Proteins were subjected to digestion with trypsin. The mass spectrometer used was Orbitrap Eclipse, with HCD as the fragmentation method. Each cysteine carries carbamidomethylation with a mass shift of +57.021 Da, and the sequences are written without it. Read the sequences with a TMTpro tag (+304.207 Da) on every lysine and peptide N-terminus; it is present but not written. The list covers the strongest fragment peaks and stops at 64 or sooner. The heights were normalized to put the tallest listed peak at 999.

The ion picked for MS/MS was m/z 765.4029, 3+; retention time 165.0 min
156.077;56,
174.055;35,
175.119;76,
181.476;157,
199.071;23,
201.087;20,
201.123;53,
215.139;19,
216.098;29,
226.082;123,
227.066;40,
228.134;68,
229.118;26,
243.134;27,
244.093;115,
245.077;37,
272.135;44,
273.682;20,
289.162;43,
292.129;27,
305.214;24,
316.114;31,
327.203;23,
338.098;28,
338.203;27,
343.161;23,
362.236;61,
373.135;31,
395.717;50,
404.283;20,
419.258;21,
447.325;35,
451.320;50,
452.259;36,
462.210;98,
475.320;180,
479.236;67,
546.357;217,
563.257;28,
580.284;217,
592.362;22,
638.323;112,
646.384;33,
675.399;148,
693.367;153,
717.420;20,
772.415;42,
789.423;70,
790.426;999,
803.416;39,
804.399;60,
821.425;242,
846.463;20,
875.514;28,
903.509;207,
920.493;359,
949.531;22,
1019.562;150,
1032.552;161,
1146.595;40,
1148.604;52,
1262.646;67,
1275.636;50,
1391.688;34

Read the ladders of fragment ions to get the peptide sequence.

The precursor sits at m/z 765.4029 with charge 3+, so the neutral mass is 2293.187 Da.

Beginning at water plus a proton (19.018), read the y ions from the C-terminus:
y1 175.119: +156.101 = R
y2 289.162: +114.043 = N
y3 479.236: +190.074 = W(+3.99)
y4 580.284: +101.048 = T
y5 693.367: +113.083 = L/I
y6 821.425: +128.058 = Q
y7 920.493: +99.068 = V
y8 1019.562: +99.069 = V
y9 1148.604: +129.042 = E
y10 1262.646: +114.042 = N
y11 1391.688: +129.042 = E
Interval from the last y ion to the full peptide (MH+): 902.51 = a stretch of undetermined residues

b series (read from the N-terminus; start 1.007, a proton):
b1 362.236: +361.229 = G with the terminal +304.21
b2 475.320: +113.084 = L/I
b3 546.357: +71.037 = A
b4 675.399: +129.042 = E
b5 790.426: +115.027 = D
b6 903.509: +113.083 = L/I
b7 1032.552: +129.043 = E
b8 1146.595: +114.043 = N
b9 1275.636: +129.041 = E

matched_peptide = GLAEDIENEVVQITW[Trp->Kynurenin]NR; calculated_mass = 2293.187 Da. Telling L from I takes more than these masses.

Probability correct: 0.90
Peak identities: 175.119 [y1]; 201.087 [internal-AE]; 201.123 [internal-DI-CO]; 215.139 [internal-IT]; 216.098 [internal-EN-CO]; 226.082 [internal-EN-H2O]; 227.066 [internal-ED-H2O]; 228.134 [internal-VQ]; 229.118 [internal-DI]; 243.134 [internal-IE]; 244.093 [internal-EN]; 245.077 [internal-ED]; 272.135 [y2-NH3]; 289.162 [y2]; 292.129 [internal-TW[Trp->Kynurenin]]; 305.214 [tag ion]; 316.114 [internal-AED]; 327.203 [internal-VVQ]; 343.161 [internal-NEV]; 362.236 [b1]; 373.135 [internal-ENE]; 447.325 [a2]; 462.210 [y3-NH3]; 475.320 [b2]; 479.236 [y3]; 546.357 [b3]; 563.257 [y4-NH3]; 580.284 [y4]; 675.399 [b4]; 693.367 [y5]; 772.415 [b5-H2O]; 790.426 [b5]; 803.416 [y6-H2O]; 804.399 [y6-NH3]; 821.425 [y6]; 875.514 [a6]; 903.509 [b6]; 920.493 [y7]; 1019.562 [y8]; 1032.552 [b7]; 1146.595 [b8]; 1148.604 [y9]; 1262.646 [y10]; 1275.636 [b9]; 1391.688 [y11]